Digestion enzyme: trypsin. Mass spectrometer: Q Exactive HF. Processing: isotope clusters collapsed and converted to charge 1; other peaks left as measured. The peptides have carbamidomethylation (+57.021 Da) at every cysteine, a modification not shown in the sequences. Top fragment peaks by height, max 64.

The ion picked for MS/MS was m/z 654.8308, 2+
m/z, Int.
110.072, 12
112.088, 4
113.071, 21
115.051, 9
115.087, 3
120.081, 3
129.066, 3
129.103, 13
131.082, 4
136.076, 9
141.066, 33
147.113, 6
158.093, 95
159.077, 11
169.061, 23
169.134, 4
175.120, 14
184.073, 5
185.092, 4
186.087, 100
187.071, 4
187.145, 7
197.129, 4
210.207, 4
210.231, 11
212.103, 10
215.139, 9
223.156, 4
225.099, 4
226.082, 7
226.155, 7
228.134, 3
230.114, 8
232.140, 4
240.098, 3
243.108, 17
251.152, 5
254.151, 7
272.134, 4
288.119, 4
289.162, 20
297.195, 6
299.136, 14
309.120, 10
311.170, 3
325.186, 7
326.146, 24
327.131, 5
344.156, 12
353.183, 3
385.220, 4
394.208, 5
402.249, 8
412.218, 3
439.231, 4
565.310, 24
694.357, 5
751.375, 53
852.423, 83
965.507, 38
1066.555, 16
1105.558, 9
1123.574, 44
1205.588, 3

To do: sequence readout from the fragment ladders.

The precursor ion (m/z 654.8308, charge 2+) has a neutral mass of 1307.647 Da.

y ladder from the C-terminus, baseline water + proton = 19.018:
y1 175.120: +156.102 = R
y2 232.140: +57.020 = G
y3 289.162: +57.022 = G
y4 402.249: +113.087 = L/I
y5 565.310: +163.061 = Y
y6 694.357: +129.047 = E
y7 751.375: +57.018 = G
y8 852.423: +101.048 = T
y9 965.507: +113.084 = L/I
y10 1066.555: +101.048 = T
y11 1123.574: +57.019 = G
Delta (MH+ - last y): 185.08 = a gap that could be A + N, or G + Q

b ladder, read from the N-terminal end, beginning with a proton (1.007):
b2 186.087: +185.080 = a gap that could be A + N, or G + Q
b3 243.108: +57.021 = G
b4 344.156: +101.048 = T

Putting the steps together: [gap 185.080]GTLTGEYLGGR. This is not a full sequence. Each L may be isoleucine.

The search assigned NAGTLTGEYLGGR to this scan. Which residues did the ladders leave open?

Gap 185.080 -> NA (185.080)
The peptide's calculated mass is 1307.647 Da.

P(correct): 0.99
Assigned peaks: 112.088 immonium R-NH3, 115.051 internal-GG, 129.066 internal-AG, 131.082 internal-GT-CO, 136.076 immonium Y, 141.066 internal-GT-H2O, 158.093 a(2), 159.077 internal-GT, 169.061 b(2)-NH3, 175.120 y(1), 186.087 b(2), 187.071 internal-GE, 187.145 internal-TL-CO, 197.129 internal-TL-H2O, 212.103 internal-AGT-H2O, 215.139 internal-TL, 225.099 b(3)-H2O, 226.082 b(3)-NH3, 228.134 internal-LGG, 230.114 internal-AGT, 232.140 y(2), 243.108 b(3), 272.134 y(3)-NH3, 288.119 internal-TGE, 289.162 y(3), 326.146 b(4)-H2O, 327.131 b(4)-NH3, 344.156 b(4), 385.220 y(4)-NH3, 402.249 y(4), 439.231 b(5)-H2O, 565.310 y(5), 694.357 y(6), 751.375 y(7), 852.423 y(8), 965.507 y(9), 1066.555 y(10), 1105.558 y(11)-H2O, 1123.574 y(11)